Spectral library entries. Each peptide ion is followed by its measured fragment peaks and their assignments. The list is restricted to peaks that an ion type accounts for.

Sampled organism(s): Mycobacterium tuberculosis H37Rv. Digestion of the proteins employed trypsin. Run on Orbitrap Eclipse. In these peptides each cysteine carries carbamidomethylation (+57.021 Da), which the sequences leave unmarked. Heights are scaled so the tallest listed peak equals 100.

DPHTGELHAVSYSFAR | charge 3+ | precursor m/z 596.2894
110.071 <62> = immonium H
120.081 <15> = immonium F
143.118 <7> = AV-CO internal
171.113 <7> = AV internal
175.119 <18> = y1
185.092 <7> = a2
235.119 <33> = PH internal
239.114 <7> = HT internal
251.151 <9> = LH internal
322.188 <20> = LHA internal
444.205 <20> = b8²⁺
479.726 <7> = b9²⁺
480.259 <18> = y4
510.264 <8> = y9-H2O²⁺
519.264 <21> = y9²⁺
525.597 <31> = y14³⁺
525.931 <33> = y14³⁺ isotope
557.946 <13> = y15³⁺
558.282 <24> = y15³⁺ isotope
575.808 <9> = y10²⁺
635.314 <16> = PHTGEL internal
643.323 <20> = y5
668.841 <7> = y12²⁺
719.363 <39> = y13²⁺
730.354 <100> = y6
750.354 <10> = b7
778.886 <8> = y14-H2O²⁺
787.895 <13> = y14²⁺
829.422 <69> = y7
900.460 <75> = y8
1037.517 <15> = y9
Confidence: near certain

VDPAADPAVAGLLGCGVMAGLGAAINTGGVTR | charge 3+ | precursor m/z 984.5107
169.097 <12> = PA internal
175.119 <16> = y1
240.135 <7> = PAA internal
268.166 <7> = PAV internal
276.166 <8> = y2
284.124 <9> = DPA internal
339.204 <6> = PAVA internal
355.162 <54> = DPAA internal
383.193 <11> = b4
454.231 <22> = b5
489.279 <18> = y5
523.251 <6> = PAADPA internal
569.259 <18> = b6
590.327 <12> = y6
687.349 <7> = y7-NH3
704.370 <43> = y7
817.455 <46> = y8
836.417 <32> = b9
888.491 <47> = y9
907.455 <15> = b10
959.528 <28> = y10
964.476 <7> = b11
999.522 <6> = y11-NH3
1016.551 <100> = y11
1077.557 <12> = b12
1129.631 <16> = y12
1186.656 <46> = y13
1187.660 <46> = y13 isotope
1190.640 <9> = b13
1257.695 <27> = y14
1388.735 <14> = y15
1389.735 <18> = y15 isotope
Confidence: near certain

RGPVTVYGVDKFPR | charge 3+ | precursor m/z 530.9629
120.081 <32> = immonium F
136.076 <100> = immonium Y
175.119 <69> = y1
272.172 <16> = y2
409.732 <16> = y7²⁺
410.252 <13> = b4
419.242 <11> = y3
491.260 <9> = y8²⁺
493.290 <18> = b5-H2O
511.300 <35> = b5
547.338 <29> = y4
582.373 <20> = a6
610.368 <43> = b6
662.362 <21> = y5
761.429 <11> = y6
818.455 <44> = y7
830.450 <20> = b8
981.510 <22> = y8
Confidence: near certain